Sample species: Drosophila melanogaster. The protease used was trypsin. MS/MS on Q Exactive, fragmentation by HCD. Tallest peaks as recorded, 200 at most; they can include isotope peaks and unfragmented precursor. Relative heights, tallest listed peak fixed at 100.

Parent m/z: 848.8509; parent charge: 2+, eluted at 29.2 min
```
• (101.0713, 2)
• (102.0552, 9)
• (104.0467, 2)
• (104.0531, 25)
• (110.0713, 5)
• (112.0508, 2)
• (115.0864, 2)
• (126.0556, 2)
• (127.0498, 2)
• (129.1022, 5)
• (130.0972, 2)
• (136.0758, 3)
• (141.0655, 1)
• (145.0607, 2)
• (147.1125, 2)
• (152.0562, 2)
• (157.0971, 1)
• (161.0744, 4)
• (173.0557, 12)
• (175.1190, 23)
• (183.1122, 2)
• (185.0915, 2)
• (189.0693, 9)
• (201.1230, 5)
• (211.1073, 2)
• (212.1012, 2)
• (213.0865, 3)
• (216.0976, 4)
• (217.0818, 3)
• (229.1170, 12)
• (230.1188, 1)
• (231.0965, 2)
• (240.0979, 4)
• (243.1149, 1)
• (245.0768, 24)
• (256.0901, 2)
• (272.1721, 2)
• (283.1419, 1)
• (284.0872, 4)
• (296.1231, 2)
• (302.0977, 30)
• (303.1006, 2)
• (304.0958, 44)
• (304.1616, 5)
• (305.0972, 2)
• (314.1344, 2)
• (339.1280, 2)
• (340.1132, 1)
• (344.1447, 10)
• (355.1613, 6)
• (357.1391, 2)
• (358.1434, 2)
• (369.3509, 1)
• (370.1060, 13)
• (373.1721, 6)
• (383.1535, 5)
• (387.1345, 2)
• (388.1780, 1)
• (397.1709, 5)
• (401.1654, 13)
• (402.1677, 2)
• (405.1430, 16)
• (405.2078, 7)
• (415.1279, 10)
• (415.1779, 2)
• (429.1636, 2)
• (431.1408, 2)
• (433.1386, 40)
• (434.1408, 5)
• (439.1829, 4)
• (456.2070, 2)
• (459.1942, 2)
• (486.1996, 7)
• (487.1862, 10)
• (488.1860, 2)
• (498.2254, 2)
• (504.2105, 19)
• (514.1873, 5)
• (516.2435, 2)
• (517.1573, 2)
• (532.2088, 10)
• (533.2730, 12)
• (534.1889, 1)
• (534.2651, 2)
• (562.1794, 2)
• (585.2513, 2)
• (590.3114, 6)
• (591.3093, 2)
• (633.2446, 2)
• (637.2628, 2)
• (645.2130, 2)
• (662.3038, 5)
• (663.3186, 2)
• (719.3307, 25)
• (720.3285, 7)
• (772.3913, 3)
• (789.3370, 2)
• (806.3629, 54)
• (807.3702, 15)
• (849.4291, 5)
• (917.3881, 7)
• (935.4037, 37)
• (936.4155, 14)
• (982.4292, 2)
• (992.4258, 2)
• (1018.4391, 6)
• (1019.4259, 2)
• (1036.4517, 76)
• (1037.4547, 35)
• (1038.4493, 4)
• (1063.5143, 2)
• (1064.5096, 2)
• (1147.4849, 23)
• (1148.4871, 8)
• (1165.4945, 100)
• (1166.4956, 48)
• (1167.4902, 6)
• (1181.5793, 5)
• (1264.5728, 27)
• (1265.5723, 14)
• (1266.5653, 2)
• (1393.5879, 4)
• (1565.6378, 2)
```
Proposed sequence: MGDEVETESGEQTER
Assignment confidence: firm
Not ruled out: none in contention
Theoretical neutral mass: 1695.6894 Da | Precursor error: -1.3 ppm | Share of listed intensity explained: 83% | Bond coverage: 14 of 14 | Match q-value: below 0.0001 | Order not fixed by the main ion series: none
Assigned peaks: 1165.4945 y10; 1036.4517 y9; 806.3629 y7; 1166.4956 y10 isotope; 304.0958 b3; 433.1386 b4; 935.4037 y8; 1037.4547 y9 isotope; 302.0977 int. GDE; 1264.5728 y11; 719.3307 y6; 104.0531 immonium M; 245.0768 int. DE; 175.1190 y1; 1147.4849 y10-H2O; 504.2105 a5; 405.1430 a4; 807.3702 y7 isotope; 936.4155 y8 isotope; 1265.5723 y11 isotope; 401.1654 int. GDEV; 533.2730 y4; 173.0557 int. GD; 229.1170 int. EV; 415.1279 b4-H2O; 532.2088 b5; 344.1447 int. DEV; 189.0693 b2; 102.0552 immonium E; 1148.4871 y10-H2O isotope; 405.2078 y3; 720.3285 y6 isotope; 917.3881 y8-H2O; 1018.4391 y9-H2O; 1167.4902 y10 2nd isotope; 304.1616 y2; 201.1230 int. EV-CO; 662.3038 y5; 434.1408 b4 isotope; 284.0872 int. GDE-H2O; 1038.4493 y9 2nd isotope; 161.0744 a2; 217.0818 int. ES; 213.0865 int. ET-H2O; 127.0498 int. SG-H2O; 789.3370 y7-NH3; 1266.5653 y11 2nd isotope; 101.0713 immonium Q; 1565.6378 y14; 305.0972 b3 isotope; 211.1073 int. EV-H2O; 1019.4259 y9-NH3; 145.0607 int. SG; 402.1677 int. GDEV isotope; 231.0965 int. ET; 303.1006 int. GDE isotope; 516.2435 y4-NH3; 230.1188 int. EV isotope; 388.1780 y3-NH3